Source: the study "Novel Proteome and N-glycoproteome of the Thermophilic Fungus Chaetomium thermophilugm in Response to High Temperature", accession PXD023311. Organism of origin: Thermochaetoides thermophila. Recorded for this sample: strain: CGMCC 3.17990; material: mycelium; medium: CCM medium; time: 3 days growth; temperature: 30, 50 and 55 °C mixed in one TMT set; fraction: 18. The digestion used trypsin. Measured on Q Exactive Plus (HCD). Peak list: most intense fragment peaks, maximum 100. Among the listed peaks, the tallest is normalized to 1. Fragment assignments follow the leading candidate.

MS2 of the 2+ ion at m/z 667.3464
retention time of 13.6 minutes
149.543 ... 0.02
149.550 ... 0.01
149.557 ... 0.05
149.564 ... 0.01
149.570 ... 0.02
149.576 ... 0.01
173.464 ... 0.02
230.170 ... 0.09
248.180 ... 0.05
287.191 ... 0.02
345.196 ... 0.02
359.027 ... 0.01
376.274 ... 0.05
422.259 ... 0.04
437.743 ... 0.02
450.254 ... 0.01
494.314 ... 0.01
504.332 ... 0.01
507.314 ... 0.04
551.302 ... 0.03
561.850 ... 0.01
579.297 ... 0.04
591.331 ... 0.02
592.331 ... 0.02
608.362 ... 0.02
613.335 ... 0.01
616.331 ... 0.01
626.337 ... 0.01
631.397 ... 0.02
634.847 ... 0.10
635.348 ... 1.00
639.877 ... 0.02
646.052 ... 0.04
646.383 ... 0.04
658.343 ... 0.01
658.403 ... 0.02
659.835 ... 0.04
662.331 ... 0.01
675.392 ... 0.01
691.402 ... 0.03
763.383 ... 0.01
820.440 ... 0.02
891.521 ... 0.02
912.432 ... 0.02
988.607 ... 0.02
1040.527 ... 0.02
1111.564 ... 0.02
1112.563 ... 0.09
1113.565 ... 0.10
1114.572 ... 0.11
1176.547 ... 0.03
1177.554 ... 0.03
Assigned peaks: 376.27 y_1, 507.31 y_2, 608.36 y_3, 287.19 b_1, 450.25 b_2, 579.30 b_3, 591.33 y_3-NH3, 691.40 y_4-CH4SO, 820.44 y_5-CH4SO, 662.33 b_4-CH4SO, 763.38 b_5-CH4SO, 422.26 a_2, 551.30 a_3, 635.35 p-CH4SO^2, 658.34 p-H2O^2, 230.17 tag ion
Peptide call: (tmt)-GYEM(ox)TMK(tmt), fairly high
Mods: a TMT 6/10/11-plex tag on the N-terminus, oxidation on M4 and a TMT 6/10/11-plex tag on K7; Precursor error: -3.1 ppm; Intensity explained: 57%; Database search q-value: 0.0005; From protein: Metalloprotease MEP1-like protein (CTHT_0064060, G0SEK4); Location: 133-139; Neutral mass: 1332.678 Da; Stretches of unproven order: none